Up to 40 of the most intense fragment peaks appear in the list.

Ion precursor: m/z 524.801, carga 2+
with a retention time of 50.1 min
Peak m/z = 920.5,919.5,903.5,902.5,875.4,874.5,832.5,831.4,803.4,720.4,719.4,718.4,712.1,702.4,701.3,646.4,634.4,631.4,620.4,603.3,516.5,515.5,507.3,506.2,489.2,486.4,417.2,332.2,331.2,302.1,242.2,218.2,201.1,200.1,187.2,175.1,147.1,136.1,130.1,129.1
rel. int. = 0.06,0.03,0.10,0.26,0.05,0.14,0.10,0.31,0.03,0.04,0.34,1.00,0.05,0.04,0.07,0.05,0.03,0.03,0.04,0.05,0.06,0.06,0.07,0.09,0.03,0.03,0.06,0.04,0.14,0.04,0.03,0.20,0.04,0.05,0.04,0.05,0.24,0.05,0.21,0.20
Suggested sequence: RLFWDIAK
Confidence: very strong, 99%
PTMs: none | Matched intensity: 79% | Protein's organism: Homo sapiens | Observed mass: 1047.587 Da | Order not fixed by the main ion series: R1-F3
Peak labels: 147.1 -> y1, 218.2 -> y2, 331.2 -> y3, 417.2 -> b3, 603.3 -> b4, 718.4 -> b5, 831.4 -> b6, 902.5 -> b7, 130.1 -> y1-NH3, 200.1 -> y2-H2O, 701.3 -> b5-NH3, 242.2 -> a2, 803.4 -> a6, 129.1 -> a1 or y1-H2O, 874.5 -> y7-H2O or a7, 702.4 -> b5-NH3 13C, 719.4 -> b5 13C, 832.5 -> b6 13C, 903.5 -> b7 13C

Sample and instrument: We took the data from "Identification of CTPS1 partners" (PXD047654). The biological source of the sample is Homo sapiens. Recorded for this sample: strain: HEK293T; material: cells; extract: GFP-Trap immunoprecipitate, on-bead tryptic digest. Digest: trypsin. Setup: Orbitrap Fusion, HCD. Expect fragment mass errors of up to 0.5 m/z.